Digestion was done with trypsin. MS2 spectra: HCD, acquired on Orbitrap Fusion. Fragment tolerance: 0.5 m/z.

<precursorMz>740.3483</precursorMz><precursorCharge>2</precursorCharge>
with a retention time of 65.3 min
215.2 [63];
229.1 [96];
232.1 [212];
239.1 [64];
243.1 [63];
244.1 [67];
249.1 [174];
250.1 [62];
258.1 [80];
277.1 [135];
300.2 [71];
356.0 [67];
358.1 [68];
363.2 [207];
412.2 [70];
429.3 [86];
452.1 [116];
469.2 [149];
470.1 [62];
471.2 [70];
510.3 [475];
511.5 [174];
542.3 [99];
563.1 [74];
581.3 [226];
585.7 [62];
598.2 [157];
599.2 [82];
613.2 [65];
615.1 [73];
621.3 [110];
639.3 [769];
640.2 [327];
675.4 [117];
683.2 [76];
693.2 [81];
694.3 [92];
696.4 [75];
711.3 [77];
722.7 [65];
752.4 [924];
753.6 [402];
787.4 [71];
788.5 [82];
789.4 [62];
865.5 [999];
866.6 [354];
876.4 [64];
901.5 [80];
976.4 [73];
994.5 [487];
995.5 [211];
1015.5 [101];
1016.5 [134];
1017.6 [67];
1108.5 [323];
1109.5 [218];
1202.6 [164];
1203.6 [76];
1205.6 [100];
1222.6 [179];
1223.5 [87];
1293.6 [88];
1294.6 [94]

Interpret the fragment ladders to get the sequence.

The precursor has m/z 740.3483 and charge 2+, which gives a neutral mass of 1478.682 Da.

y series, C-terminal residue first, counted from water plus a proton (19.018):
y2 232.1: +213.1 = a gap that may be G + R, or N + V (this step gives no order)
y3 363.2: +131.1 = M
y4 510.3: +147.1 = F
y5 639.3: +129.0 = E
y6 752.4: +113.1 = L/I
y7 865.5: +113.1 = L/I
y8 994.5: +129.0 = E
y9 1108.5: +114.0 = N
y10 1222.6: +114.1 = N
y11 1293.6: +71.0 = A
From the final y ion to the full peptide (MH+): 186.1 = a gap that may be W, or A + D, or E + G, or S + V (this step gives no order)

Series: b; read from: N-terminus; start: a proton (1.007):
b(n) 258.1: +257.1 = a gap that may be A + W, or E + K/Q, or R + T (this step gives no order)
b(n) 615.1: +357.0 = a gap of unknown composition

From these steps alone: (186.1 Da)ANNELLEFM(213.1 Da). Leu and Ile weigh the same, so both are written L.

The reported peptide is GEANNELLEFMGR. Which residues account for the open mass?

GE weighs 186.064, for the gap of 186.1.
GR weighs 213.123, for the gap of 213.1.
Peptide mass: 1478.682 Da (calculated).

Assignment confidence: 0.99
Labelled peaks:
ion	m/z
y2	232.1
y3	363.2
y4	510.3
y5	639.3
y6	752.4
y7	865.5
y8	994.5
y9	1108.5
y10	1222.6
y11	1293.6
b3	258.1
b6	615.1
y2-NH3	215.2
y5-H2O	621.3
y8-H2O	976.4
y10-NH3	1205.6
b5-NH3	469.2
b6-NH3	598.2
b7-NH3	711.3
b5-NH3 M+1	470.1
b6-NH3 M+1	599.2
y5 M+1	640.2
y6 M+1	753.6
y7 M+1	866.6
y8 M+1	995.5
y9 M+1	1109.5
y10 M+1	1223.5